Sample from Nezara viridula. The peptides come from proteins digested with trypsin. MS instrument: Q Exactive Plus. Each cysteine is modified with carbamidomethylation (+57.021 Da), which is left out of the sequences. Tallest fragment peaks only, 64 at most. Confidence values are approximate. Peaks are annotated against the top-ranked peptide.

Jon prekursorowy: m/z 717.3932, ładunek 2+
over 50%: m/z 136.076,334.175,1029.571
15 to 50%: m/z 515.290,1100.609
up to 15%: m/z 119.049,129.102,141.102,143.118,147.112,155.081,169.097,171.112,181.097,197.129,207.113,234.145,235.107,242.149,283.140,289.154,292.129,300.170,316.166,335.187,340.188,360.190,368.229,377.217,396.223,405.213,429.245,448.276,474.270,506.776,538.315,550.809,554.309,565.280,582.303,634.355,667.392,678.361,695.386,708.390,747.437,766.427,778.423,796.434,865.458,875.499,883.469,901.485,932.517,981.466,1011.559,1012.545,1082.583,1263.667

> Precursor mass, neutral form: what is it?
1432.772 Da, i.e. (m/z − 1.00728) × 2.

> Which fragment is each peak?
147.11 [y1 +K]; 234.15 [y2 +S]; 448.28 [y4 +LT]; 634.36 [y5 +W]; 747.44 [y6 +L]; 875.50 [y7 +Q]; 932.52 [y8 +G]; 1029.57 [y9 +P]; 515.29 [y9^2]; 1100.61 [y10 +A]; 550.81 [y10^2]; 1263.67 [y11 +Y]; 171.11 [b2 +GL]; 334.18 [b3 +Y]; 405.21 [b4 +A]; 129.10 [y1-H2O]; 429.25 [y7-H2O^2]; 1011.56 [y9-H2O]; 1012.55 [y9-NH3]; 506.78 [y9-NH3^2]; 316.17 [b3-H2O]; 143.12 [a2]; 377.22 [a4]; 708.39 [p-H2O^2]; 141.10 [int(AP-CO)]; 155.08 [int(PG)]; 169.10 [int(AP)]; 207.11 [int(YA-CO)]; 235.11 [int(YA)]; 242.15 [int(QL)]; 283.14 [int(PGQ)]; 300.17 [int(LW)]; 396.22 [int(PGQL)]; 582.30 [int(PGQLW)]; 695.39 [int(PGQLWL)]; 136.08 [Imm-Y]

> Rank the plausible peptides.
1. GLYAPGQLWLTSK | near certain

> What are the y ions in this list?
y1, y2, y4, y5, y6, y7, y8, y9, y10 and y11.

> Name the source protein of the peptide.
Signal peptidase complex catalytic subunit SEC11 (NEZAVI_LOCUS11847, A0A9P0HJE4), residues 123 to 135.

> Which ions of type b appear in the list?
b2, b3 and b4.